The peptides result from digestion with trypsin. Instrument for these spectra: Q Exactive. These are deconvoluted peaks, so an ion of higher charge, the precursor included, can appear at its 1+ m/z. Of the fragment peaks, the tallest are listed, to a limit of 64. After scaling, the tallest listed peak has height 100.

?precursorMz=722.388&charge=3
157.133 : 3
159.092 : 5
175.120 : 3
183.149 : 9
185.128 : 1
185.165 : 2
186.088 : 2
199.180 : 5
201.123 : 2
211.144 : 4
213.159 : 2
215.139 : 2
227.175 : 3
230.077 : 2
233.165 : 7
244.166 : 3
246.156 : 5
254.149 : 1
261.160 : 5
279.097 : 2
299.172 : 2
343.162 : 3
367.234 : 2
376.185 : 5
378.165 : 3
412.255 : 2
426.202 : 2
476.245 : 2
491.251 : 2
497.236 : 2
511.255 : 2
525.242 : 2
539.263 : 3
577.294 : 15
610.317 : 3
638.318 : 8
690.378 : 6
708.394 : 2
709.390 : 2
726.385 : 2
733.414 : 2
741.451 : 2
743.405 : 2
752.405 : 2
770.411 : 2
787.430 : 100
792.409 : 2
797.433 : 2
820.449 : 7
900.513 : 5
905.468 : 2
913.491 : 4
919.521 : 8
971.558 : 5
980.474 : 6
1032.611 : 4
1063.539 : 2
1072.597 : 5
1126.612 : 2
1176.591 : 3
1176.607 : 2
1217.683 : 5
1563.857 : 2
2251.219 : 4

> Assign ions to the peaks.
* 175.120 = y1
* 246.156 = y2
* 476.245 = y4
* 577.294 = y5
* 690.378 = y6
* 787.430 = y7
* 900.513 = y8
* 971.558 = y9
* 1072.597 = y10
* 261.160 = b2
* 376.185 = b3
* 638.318 = b5
* 980.474 = b8
* 770.411 = y7-NH3
* 1176.591 = b10-H2O
* 233.165 = a2
* 157.133 = int. AI-CO
* 183.149 = int. IP-CO
* 185.128 = int. AI
* 185.165 = int. VI-CO
* 211.144 = int. IP
* 213.159 = int. VI
* 215.139 = int. LT
* 230.077 = int. ND
* 279.097 = int. DY
* 343.162 = int. IND
* 378.165 = int. DYV
* 491.251 = int. DYVI

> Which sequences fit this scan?
LFDYVINDLTAIPITTEAR
ID confidence: very high

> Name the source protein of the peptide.
PABS domain-containing protein (NEMVEDRAFT_v1g234527, A7RV37), residues 223 to 241.

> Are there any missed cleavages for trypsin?
Zero.

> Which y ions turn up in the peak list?
y1, y2, y4, y5, y6, y7, y8, y9 and y10.